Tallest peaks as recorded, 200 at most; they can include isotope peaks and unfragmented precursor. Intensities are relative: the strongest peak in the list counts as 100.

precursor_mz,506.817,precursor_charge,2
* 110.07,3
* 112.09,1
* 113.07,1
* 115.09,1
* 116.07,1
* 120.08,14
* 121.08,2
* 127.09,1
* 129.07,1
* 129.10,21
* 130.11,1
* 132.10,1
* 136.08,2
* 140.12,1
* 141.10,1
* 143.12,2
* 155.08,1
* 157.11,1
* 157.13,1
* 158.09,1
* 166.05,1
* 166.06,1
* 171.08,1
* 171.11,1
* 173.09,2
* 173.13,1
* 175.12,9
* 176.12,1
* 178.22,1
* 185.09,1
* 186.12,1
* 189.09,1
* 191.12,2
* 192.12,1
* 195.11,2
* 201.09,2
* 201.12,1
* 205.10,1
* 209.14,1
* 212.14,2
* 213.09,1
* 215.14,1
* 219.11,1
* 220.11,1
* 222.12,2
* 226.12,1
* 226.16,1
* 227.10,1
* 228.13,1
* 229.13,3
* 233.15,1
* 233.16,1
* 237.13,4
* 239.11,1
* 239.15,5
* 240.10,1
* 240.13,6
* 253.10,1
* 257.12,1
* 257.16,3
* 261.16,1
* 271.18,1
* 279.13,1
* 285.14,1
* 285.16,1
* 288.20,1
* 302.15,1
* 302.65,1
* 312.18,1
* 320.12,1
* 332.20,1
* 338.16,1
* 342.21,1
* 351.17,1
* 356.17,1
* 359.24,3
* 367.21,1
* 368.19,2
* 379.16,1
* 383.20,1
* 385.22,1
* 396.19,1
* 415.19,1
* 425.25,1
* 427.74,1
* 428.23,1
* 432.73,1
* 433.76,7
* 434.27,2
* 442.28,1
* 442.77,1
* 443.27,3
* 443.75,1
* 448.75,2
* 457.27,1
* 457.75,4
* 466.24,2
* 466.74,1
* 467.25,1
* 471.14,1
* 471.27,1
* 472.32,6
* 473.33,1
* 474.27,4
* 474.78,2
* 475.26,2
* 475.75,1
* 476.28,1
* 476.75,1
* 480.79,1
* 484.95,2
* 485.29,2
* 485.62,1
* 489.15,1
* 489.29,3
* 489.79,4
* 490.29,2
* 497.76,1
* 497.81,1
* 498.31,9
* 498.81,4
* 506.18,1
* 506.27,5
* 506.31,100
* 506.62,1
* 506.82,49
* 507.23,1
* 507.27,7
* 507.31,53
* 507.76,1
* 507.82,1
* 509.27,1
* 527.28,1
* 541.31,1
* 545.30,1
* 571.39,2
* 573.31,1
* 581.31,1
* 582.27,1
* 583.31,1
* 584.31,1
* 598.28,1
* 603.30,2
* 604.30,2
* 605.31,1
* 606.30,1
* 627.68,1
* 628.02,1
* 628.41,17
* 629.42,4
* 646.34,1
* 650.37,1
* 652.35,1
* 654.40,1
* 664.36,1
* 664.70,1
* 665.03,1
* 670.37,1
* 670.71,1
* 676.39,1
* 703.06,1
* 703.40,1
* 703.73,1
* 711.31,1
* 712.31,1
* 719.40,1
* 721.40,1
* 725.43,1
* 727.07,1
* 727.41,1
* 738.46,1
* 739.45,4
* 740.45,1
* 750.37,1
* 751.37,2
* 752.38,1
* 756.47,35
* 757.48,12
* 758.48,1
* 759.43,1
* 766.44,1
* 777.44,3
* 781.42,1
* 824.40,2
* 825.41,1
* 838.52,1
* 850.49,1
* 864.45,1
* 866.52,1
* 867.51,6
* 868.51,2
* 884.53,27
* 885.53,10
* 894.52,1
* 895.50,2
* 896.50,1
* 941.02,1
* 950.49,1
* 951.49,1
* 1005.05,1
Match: KQQGVLALR
Certainty: almost certain
Could also be: none close
Elemental formula: C44H81N15O12; Matched intensity: 47%; Bond coverage: 8 of 8; From protein: Methionine--tRNA ligase, cytoplasmic (MARS1, P56192); Location: 191-199; Organism: Homo sapiens; Precursor neutral mass: 1011.619 Da
Ions assigned: 112.09 imm(R-NH3); 157.11 y1-H2O+; 158.09 y1-NH3+; 175.12 y1+; 176.12 y1+ isotope; 229.13 internal QQ-CO; 239.15 b2-H2O+; 240.13 b2-NH3+; 257.12 internal QQ; 257.16 b2+; 271.18 y2-NH3+; 285.16 internal QGV; 288.20 y2+; 342.21 y3-NH3+; 359.24 y3+; 367.21 b3-H2O+; 368.19 b3-NH3+; 385.22 b3+; 442.77 y8++; 472.32 y4+; 473.33 y4+ isotope; 497.81 prec-H2O++; 498.31 prec-NH3++; 498.81 prec-NH3++ isotope; 506.82 prec++; 507.31 prec++ isotope; 541.31 b5+; 571.39 y5+; 628.41 y6+; 629.42 y6+ isotope; 654.40 b6+; 725.43 b7+; 739.45 y7-NH3+; 740.45 y7-NH3+ isotope; 756.47 y7+; 757.48 y7+ isotope; 758.48 y7+ 2nd isotope; 838.52 b8+; 867.51 y8-NH3+; 868.51 y8-NH3+ isotope; 884.53 y8+; 885.53 y8+ isotope

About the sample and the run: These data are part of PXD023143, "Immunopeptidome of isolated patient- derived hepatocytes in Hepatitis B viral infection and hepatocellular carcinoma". Sample: Homo sapiens. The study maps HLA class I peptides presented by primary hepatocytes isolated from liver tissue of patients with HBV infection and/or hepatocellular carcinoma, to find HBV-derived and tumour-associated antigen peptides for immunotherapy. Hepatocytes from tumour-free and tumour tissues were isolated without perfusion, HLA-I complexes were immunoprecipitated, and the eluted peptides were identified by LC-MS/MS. Enzyme field: none; sample not digested. Which instrument and fragmentation? Orbitrap Fusion Lumos and HCD.